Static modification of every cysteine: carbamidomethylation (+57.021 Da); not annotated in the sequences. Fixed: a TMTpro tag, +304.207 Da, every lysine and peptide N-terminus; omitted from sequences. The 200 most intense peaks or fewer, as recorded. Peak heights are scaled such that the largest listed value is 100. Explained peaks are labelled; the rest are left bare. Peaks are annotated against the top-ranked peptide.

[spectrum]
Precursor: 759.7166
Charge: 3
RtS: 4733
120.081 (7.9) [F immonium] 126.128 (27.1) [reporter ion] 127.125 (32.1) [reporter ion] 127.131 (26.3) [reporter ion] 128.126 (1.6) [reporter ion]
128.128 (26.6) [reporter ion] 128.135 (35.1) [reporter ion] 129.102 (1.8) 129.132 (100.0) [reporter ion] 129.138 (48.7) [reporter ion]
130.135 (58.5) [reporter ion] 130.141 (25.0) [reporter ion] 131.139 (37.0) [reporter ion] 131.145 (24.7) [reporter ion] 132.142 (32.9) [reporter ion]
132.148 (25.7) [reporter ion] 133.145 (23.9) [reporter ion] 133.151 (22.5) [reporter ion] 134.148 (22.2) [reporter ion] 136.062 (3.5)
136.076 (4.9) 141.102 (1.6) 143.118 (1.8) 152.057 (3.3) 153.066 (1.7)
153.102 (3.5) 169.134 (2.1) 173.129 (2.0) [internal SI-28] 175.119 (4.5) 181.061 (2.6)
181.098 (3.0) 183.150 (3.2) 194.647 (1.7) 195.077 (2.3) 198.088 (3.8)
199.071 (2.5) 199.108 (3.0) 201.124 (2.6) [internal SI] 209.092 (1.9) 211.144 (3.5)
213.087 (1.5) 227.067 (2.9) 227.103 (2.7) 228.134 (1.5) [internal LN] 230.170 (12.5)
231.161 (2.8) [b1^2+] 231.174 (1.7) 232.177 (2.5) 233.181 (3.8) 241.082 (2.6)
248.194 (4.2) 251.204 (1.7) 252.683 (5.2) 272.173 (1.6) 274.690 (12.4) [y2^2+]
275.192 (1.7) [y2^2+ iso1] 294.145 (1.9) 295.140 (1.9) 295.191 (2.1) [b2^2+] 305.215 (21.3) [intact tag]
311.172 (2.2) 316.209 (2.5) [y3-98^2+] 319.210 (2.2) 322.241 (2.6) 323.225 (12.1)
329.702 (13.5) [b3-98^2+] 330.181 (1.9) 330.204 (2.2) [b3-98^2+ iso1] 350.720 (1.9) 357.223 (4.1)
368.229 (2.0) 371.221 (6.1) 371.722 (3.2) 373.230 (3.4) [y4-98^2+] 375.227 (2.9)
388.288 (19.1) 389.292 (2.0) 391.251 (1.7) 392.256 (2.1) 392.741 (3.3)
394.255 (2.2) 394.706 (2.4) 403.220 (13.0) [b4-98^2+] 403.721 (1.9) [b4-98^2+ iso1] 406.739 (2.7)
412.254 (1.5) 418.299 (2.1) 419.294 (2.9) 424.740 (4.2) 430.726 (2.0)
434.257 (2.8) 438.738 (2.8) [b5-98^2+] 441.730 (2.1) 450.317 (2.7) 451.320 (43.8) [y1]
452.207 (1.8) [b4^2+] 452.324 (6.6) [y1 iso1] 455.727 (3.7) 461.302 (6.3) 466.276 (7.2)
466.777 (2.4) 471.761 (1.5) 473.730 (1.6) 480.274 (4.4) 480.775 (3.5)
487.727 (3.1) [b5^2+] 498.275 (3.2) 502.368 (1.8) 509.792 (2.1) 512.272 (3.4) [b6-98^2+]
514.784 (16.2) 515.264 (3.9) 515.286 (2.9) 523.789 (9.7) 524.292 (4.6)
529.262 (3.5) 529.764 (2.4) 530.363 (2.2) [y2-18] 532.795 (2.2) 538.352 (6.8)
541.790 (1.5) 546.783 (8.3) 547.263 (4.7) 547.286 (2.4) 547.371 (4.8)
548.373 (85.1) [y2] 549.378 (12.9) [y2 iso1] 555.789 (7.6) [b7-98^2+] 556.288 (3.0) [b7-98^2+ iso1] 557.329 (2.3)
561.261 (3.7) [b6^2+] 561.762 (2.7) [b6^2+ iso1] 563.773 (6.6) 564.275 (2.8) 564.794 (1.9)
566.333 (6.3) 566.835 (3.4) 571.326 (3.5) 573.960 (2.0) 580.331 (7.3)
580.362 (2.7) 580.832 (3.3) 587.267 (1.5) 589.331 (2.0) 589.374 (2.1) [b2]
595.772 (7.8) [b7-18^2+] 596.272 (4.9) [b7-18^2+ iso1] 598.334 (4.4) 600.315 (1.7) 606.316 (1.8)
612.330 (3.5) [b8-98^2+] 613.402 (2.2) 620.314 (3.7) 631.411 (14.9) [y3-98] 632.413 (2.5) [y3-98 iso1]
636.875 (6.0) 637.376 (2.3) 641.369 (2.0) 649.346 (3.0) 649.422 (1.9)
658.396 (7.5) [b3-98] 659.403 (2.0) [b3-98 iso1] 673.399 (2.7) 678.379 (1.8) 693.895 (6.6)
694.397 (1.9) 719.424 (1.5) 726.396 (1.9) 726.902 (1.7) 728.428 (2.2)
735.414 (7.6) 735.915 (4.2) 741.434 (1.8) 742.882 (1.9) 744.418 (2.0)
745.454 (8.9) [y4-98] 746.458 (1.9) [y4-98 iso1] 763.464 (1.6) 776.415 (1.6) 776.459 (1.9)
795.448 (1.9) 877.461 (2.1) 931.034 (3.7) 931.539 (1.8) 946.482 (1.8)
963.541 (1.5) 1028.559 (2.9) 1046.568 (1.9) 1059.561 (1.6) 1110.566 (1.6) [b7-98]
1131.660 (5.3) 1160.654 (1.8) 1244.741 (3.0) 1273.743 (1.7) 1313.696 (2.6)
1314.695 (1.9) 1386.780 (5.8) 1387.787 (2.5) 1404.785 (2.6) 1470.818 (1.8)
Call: RQS(+79.97)M(+15.99)AFSILNT(+79.97)PK (99%)
Modifications: phosphorylation on S3, oxidation on M4 and phosphorylation on T11
Elemental formula: C81[13C]14H161N21[15N]4O32P2S
Theoretical neutral mass: 2276.1287 Da
Protein: Nuclear mitotic apparatus protein 1 (Numa1, E9Q7G0)
Location: 2027-2039
Organism: Mus musculus
Neutral mass: 2276.128 Da
Order taken from the database: S3-M4, S7-T11

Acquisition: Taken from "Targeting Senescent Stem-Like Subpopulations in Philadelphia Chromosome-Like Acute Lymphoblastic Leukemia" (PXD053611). Origin (species): Mus musculus. Sample details: run type: fraction series; material: leukemia cells from xenograft; health: CRLF2-rearranged Ph-like B-cell acute lymphoblastic leukemia; treatment: ruxolitinib in vivo; extract: TiO2 phosphopeptide enrichment; mixed channels: ruxolitinib 0, 3, 7, 28, 56 days in two xenograft models; fraction: 8. Proteins were subjected to digestion with trypsin. The spectra come from Q Exactive HF, and fragmentation was by HCD.